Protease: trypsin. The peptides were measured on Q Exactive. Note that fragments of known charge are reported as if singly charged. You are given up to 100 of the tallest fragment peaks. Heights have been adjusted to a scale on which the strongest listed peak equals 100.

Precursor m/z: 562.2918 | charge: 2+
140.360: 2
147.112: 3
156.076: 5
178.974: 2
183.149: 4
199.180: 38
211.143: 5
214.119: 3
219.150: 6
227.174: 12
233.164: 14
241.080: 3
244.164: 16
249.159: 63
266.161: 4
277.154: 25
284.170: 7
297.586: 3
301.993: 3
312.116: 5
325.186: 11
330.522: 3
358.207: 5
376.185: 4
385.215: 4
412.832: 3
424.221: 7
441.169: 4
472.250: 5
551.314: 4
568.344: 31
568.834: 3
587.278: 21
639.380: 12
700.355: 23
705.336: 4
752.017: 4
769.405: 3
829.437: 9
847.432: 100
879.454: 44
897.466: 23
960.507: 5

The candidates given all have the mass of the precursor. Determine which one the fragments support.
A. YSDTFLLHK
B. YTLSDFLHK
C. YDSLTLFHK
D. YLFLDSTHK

Option D: YLFLDSTHK. The b and y ion matches total 3 for A, 3 for B, 3 for C and 10 for D.

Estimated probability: 99%
Annotated peaks: y7 847.432, a2 249.159, b2 277.154, y6 700.355, y5 587.278, b3 424.221, y2 284.170, y4 472.250, y8 960.507, int. DSTH 441.169, y2-H2O 266.161, y3 385.215, int. FLD 376.185, y1 147.112